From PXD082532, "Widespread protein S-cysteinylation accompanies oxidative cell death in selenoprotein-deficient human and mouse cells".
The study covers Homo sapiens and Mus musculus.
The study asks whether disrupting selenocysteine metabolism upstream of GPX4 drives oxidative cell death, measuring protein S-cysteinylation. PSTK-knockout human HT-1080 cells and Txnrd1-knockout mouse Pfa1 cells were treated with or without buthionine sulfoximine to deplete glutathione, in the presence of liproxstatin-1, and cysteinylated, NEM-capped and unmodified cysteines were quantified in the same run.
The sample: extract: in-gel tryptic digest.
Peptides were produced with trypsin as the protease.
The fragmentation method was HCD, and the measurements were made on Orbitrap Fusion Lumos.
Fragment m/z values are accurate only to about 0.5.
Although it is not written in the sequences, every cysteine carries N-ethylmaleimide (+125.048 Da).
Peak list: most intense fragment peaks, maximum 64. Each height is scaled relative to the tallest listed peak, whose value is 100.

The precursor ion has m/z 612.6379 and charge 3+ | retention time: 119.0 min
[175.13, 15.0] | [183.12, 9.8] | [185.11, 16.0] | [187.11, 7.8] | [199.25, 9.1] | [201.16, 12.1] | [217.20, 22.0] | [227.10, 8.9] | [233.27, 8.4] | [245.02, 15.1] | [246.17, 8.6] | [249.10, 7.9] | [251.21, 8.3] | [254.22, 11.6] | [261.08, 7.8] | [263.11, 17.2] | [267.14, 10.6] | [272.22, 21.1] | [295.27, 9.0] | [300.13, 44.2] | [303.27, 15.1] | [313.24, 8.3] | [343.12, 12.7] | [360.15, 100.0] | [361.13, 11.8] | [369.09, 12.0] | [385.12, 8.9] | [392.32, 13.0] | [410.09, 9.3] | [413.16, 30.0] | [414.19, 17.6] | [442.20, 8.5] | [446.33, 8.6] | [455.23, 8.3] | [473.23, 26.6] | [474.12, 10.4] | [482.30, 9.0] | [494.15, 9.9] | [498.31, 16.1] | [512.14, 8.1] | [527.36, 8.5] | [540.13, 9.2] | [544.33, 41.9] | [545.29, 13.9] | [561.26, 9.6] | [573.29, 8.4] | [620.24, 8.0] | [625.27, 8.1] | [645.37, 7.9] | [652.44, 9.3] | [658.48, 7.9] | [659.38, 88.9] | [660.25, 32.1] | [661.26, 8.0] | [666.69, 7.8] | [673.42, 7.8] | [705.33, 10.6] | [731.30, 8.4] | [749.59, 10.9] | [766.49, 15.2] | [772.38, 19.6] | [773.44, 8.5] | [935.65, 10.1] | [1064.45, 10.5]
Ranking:
1. ACLIFFDEIDAIGGAR (confidence 99%)
Modifications: only the fixed ones
Theoretical neutral mass: 1834.8924 Da
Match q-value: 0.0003
Matched peaks: 175.13 is y_1; 246.17 is y_2; 300.13 is b_2; 303.27 is y_3; 360.15 is y_4; 361.13 is y_4 M+1; 385.12 is a_3; 413.16 is b_3; 473.23 is y_5; 474.12 is y_5 M+1; 498.31 is a_4; 544.33 is y_6; 545.29 is y_6 M+1; 645.37 is a_5; 659.38 is y_7; 660.25 is y_7 M+1; 772.38 is y_8; 773.44 is y_8 M+1; 1064.45 is b_8